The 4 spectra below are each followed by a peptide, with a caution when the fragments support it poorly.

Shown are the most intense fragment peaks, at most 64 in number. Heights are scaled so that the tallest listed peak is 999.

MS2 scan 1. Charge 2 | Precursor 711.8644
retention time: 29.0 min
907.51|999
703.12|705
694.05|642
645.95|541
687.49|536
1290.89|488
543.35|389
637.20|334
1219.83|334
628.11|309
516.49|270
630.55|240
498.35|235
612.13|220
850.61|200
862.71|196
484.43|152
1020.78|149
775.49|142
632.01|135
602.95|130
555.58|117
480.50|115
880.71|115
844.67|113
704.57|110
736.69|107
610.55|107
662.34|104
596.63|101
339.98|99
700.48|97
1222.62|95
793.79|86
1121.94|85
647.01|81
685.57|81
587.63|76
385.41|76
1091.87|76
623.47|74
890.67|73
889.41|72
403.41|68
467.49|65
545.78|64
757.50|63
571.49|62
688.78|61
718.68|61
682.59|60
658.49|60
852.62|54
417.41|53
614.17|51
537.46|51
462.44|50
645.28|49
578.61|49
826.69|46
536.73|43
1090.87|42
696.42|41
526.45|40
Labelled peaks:
- y5, 543.35
- y6 +S, 630.55
- y7 +G, 687.49
- y8 +Y, 850.61
- y9 +G, 907.51
- y10 +I, 1020.78
- y11 +T, 1121.94
- y12^2 +T, 612.13
- b4, 403.41
- b5 +I, 516.49
- b7 +GY, 736.69
- b9 +GS, 880.71
- b12 +PNK, 1219.83
- b12^2, 610.55
- b13 +A, 1290.89
- b13^2, 645.95
- y5-NH3, 526.45
- y9-NH3, 890.67
- y12-H2O^2, 602.95
- b4-H2O, 385.41
- b5-H2O, 498.35
- b6-H2O, 555.58
- b7-H2O, 718.68
- b8-H2O, 775.49
- b9-H2O, 862.71
- a9, 852.62
- precursor-H2O^2, 703.12
Suggested sequence: VTTTIGYGSPNKAN
Est. probability: 99%
Mods: none
Chemical formula: C61H99N17O22
Bonds covered: 10 of 13

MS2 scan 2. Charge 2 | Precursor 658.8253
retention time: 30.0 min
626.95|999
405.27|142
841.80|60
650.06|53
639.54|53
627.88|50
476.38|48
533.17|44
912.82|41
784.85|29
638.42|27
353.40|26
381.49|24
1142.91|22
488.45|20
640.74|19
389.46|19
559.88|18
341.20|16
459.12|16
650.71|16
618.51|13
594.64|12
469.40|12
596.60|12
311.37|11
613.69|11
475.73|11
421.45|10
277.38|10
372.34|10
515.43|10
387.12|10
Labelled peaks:
- y7, 784.85
- y8 +G, 841.80
- y9 +A, 912.82
- b3 +C[Pyro-carbamidomethyl]NM[Oxidation], 405.27
- b4 +A, 476.38
- b5 +G, 533.17
- b11, 1142.91
- y6-NH3, 639.54
- precursor-H2O^2, 650.06
Suggested sequence: C[Pyro-carbamidomethyl]NM[Oxidation]AGKPAVLTR
Est. probability: 75%
Other contenders: anything else - 25%

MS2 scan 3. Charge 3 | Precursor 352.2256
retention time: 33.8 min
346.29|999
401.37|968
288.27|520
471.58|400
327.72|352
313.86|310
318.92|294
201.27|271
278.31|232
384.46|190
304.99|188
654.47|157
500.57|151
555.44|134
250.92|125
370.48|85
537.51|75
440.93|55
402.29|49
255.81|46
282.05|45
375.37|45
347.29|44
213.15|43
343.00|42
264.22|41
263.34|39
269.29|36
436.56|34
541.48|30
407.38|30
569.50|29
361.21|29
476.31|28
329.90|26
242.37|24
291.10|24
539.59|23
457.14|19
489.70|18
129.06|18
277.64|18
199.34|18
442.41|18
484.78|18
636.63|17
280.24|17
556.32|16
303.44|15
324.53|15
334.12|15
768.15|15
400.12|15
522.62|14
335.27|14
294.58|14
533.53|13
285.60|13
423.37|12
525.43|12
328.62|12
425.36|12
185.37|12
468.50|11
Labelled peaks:
- y2 +LR, 288.27
- y3 +L, 401.37
- y3^2, 201.27
- y4 +V, 500.57
- y4^2, 250.92
- y6^2 +PS, 343.00
- y7^2 +E, 407.38
- y8^2 +K, 471.58
- b5, 555.44
- b5^2, 278.31
- b6 +V, 654.47
- b6^2, 327.72
- b7^2 +L, 384.46
- b8^2 +L, 440.93
- y5-H2O, 569.50
- b5-H2O^2, 269.29
- b6-H2O^2, 318.92
- b7-H2O^2, 375.37
- precursor-H2O^3, 346.29
- y3 isotope, 402.29
- b5 isotope, 556.32
Suggested sequence: LKEPSVLLR
Est. probability: 90%
Mods: none
Chemical formula: C48H87N13O13
Bonds covered: 7 of 8

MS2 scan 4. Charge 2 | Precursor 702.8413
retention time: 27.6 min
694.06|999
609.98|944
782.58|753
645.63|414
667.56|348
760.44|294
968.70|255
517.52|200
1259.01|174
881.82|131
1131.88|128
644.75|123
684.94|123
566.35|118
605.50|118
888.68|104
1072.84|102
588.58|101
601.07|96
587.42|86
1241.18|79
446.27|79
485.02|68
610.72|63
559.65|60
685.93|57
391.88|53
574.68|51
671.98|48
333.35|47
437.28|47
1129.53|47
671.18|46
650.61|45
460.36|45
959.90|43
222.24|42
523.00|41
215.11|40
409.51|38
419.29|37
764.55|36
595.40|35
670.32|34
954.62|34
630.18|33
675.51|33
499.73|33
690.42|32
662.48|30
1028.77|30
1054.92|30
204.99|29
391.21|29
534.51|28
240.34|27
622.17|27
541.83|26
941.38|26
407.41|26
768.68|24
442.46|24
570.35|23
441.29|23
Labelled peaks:
- y3 +GEK, 333.35
- y5 +AL, 517.52
- y6 +A, 588.58
- y7 +G, 645.63
- y8 +H, 782.58
- y9 +V, 881.82
- y10 +S, 968.70
- y10^2, 485.02
- y11 +Y, 1131.88
- y11^2, 566.35
- y12^2 +S, 609.98
- y13^2 +N[Deamidated], 667.56
- b4, 437.28
- b7 +SVH, 760.44
- b9 +GA, 888.68
- b11 +AL, 1072.84
- b13 +GE, 1259.01
- y8-H2O, 764.55
- y12-H2O^2, 601.07
- b4-H2O, 419.29
- b6-H2O, 605.50
- a6, 595.40
- precursor-H2O^2, 694.06
Suggested sequence: AN[Deamidated]SYSVHGAALGEK
Est. probability: 98%
Mods: deamidation on N2
Chemical formula: C60H93N17O22
Bonds covered: 11 of 13

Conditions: organism=Arabidopsis thaliana. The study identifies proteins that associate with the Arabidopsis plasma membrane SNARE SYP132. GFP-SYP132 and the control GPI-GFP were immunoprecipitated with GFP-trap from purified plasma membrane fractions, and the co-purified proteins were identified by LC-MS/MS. Proteolysis was carried out with trypsin. Precursors were fragmented using CID; instrument: LTQ Orbitrap Elite. The fragment scans are low resolution (about ±0.5 m/z).